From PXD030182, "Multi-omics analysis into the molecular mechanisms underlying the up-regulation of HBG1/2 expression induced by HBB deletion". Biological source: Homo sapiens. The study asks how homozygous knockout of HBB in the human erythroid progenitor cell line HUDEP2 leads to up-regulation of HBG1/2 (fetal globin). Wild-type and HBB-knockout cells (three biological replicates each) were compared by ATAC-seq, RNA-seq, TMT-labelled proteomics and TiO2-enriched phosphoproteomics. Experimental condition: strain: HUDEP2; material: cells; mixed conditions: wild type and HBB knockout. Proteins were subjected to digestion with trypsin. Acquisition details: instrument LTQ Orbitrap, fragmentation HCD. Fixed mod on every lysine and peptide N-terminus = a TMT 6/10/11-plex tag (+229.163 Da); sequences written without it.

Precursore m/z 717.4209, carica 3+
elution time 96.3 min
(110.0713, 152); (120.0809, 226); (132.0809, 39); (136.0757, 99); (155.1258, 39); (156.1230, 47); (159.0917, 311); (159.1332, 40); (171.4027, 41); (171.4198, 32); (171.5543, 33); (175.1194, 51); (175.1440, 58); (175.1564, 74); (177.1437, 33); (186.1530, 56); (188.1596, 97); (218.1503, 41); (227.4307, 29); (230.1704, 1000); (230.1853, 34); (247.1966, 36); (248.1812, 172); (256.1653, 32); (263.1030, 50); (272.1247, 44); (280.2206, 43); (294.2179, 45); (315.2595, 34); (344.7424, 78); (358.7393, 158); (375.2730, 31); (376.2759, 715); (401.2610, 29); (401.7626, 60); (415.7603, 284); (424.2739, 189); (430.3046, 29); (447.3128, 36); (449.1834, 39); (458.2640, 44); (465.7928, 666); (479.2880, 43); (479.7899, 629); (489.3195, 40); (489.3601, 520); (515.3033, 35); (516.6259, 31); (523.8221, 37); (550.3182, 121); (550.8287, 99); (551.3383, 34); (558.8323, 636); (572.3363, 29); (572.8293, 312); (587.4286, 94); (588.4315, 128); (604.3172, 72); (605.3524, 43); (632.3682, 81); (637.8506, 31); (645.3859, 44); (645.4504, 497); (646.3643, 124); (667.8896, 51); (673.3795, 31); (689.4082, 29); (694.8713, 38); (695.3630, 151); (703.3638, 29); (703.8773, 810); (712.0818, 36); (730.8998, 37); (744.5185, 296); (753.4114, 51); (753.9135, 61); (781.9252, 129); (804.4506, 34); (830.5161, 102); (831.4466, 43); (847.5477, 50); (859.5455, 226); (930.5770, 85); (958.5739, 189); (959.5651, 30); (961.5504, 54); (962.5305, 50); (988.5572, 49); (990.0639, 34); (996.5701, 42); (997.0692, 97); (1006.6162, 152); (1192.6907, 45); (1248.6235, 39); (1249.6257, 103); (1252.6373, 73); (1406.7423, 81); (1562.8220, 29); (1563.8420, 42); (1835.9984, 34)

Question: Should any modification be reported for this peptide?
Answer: Modifications to report: none.

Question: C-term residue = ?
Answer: Lysine (K).

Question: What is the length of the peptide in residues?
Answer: Number of residues: 12.

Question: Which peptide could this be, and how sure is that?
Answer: KENQWFDVGVIK, 0.90

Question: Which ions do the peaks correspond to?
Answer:
ion	m/z
tag ion	230.17
b7++	703.88
y1+	376.28
b4++	479.79
y2+	489.36
y4+	645.45
b5++	572.83
imm W	159.09
y5+	744.52
b3++	415.76
imm F	120.08
y6+	859.55
b4+	958.57
b2++	358.74
y7+	1006.62
b7-NH3++	695.36
b9++	781.93
y3+	588.43
b6++	646.36
b3+	830.52
b1+	587.43
a4+	930.58
b7+	1406.74
b8++ iso1	753.91
b8++	753.41
int(FD)	263.10
y8+	1192.69
b1++	294.22
int(DVG)	272.12
y11+	1563.84
int(WFD)	449.18
b7-H2O++	694.87
int(VGV)	256.17
b6-NH3++	637.85

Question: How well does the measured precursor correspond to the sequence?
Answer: The calculated value is m/z 717.4241, and the resulting error is -4.4 ppm.

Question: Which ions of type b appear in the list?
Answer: b1, b2, b3, b4, b5, b6, b7, b8 and b9.